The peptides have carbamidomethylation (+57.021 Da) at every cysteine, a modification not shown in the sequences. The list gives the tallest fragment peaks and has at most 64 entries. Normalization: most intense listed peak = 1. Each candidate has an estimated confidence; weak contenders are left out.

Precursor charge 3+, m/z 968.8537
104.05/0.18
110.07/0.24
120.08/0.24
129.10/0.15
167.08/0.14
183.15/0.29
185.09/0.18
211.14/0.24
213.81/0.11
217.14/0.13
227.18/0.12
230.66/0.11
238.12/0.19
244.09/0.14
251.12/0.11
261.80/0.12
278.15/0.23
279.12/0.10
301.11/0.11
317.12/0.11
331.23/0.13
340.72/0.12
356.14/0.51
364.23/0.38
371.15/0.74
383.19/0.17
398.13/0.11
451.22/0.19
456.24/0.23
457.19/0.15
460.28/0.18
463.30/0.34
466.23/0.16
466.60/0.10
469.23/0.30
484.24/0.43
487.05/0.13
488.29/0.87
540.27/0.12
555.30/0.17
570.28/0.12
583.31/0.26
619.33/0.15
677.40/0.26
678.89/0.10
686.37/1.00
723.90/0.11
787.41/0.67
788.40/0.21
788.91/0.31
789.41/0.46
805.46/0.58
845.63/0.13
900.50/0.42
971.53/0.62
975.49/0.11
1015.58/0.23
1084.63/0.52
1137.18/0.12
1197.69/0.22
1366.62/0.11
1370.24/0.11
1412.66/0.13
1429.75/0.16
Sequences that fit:
* ILHVVDQPIGDQNFMILAITPEELAK	99%
PTMs: none
Chemical formula: C132H214N32O39S
Monoisotopic mass: 2903.5467 Da
Precursor error: -2.5 ppm
Share of listed intensity explained: 60%
Neutral mass: 2903.539 Da
Marked peaks: {"imm M": 104.05, "imm H": 110.07, "imm F": 120.08, "y1-H2O": 129.10, "internal-PI-CO": 183.15, "internal-PI": 211.14, "b2": 227.18, "internal-DQ": 244.09, "internal-GDQ": 301.11, "y3": 331.23, "internal-PEE": 356.14, "b3": 364.23, "internal-PIGD": 383.19, "internal-TPEE": 457.19, "y4": 460.28, "b4": 463.30, "internal-PEEL": 469.23, "internal-PEELA": 540.27, "b6": 677.40, "y6": 686.37, "y7": 787.41, "b14 2+": 788.91, "b14 2+ 13C": 789.41, "b7": 805.46, "y8": 900.50, "y9": 971.53, "b9": 1015.58, "y10": 1084.63, "y11": 1197.69, "b13": 1429.75}

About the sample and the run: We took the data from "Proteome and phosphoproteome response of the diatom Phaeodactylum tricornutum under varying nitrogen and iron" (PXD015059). Experimental condition: organism: Phaeodactylum tricornutum; material: cells. Digested with trypsin. For these measurements the instrument was LTQ Orbitrap Velos.